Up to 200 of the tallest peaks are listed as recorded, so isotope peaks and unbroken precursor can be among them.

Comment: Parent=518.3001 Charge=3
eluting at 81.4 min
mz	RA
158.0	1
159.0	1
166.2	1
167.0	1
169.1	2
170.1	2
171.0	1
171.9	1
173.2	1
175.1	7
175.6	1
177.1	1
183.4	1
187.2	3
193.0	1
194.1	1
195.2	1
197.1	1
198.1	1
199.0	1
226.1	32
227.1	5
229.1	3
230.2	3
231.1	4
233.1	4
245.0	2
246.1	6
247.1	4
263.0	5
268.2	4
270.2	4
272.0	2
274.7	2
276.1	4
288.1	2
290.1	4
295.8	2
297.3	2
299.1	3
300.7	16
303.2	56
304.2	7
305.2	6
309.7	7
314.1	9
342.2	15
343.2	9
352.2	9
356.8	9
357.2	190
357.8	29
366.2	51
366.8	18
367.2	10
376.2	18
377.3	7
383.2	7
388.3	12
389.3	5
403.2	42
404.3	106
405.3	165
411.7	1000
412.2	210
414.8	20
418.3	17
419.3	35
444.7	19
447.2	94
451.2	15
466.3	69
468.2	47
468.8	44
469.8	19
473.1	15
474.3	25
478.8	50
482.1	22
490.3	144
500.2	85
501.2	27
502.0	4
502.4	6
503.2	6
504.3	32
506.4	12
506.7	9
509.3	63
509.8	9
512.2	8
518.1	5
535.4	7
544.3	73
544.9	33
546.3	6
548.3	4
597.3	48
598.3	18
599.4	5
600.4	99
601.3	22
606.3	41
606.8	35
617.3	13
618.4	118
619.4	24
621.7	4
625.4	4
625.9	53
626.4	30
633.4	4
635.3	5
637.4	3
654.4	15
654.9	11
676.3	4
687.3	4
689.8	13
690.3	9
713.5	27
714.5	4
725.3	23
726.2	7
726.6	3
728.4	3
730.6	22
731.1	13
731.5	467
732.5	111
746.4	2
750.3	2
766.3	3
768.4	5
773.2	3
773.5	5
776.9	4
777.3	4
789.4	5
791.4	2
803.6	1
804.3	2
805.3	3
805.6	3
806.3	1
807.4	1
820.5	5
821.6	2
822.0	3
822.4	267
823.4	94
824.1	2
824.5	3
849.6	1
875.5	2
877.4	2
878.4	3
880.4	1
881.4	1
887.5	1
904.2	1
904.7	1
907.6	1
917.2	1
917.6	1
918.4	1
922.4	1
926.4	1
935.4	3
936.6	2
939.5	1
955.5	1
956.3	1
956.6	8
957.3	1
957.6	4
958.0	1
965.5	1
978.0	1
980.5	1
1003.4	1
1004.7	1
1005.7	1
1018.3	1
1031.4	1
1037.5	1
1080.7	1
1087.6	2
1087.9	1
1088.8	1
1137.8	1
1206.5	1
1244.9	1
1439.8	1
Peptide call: [TMTpro]-VLTLPQMYGAR, 0.99
Cleavages seen: 7 of 10
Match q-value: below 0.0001
Taxon: Streptomyces formicae
Fragment annotation: 303.2: y3 | 404.3: b1 | 411.7: y7 2+ | 466.3: y4 | 468.2: y8 2+ | 478.8: b6 2+ | 544.3: b7 2+ | 597.3: y5 | 598.3: y5 13C | 600.4: b3-H2O | 601.3: b3-H2O 13C | 618.4: b3 | 619.4: b3 13C | 625.9: b8 2+ | 713.5: b4-H2O | 714.5: b4-H2O 13C | 725.3: y6 | 726.2: y6 13C | 731.5: b4 | 732.5: b4 13C | 822.4: y7 | 823.4: y7 13C

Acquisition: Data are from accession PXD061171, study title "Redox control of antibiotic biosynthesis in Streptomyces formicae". Taxon: Streptomyces formicae. Conditions of this sample: material: whole-cell biomass; medium: SFM agar; time: 5 days growth. Digest: trypsin. The fragmentation method was CID, and the measurements were made on Orbitrap Eclipse. The fragment scans are low resolution (about ±0.5 m/z).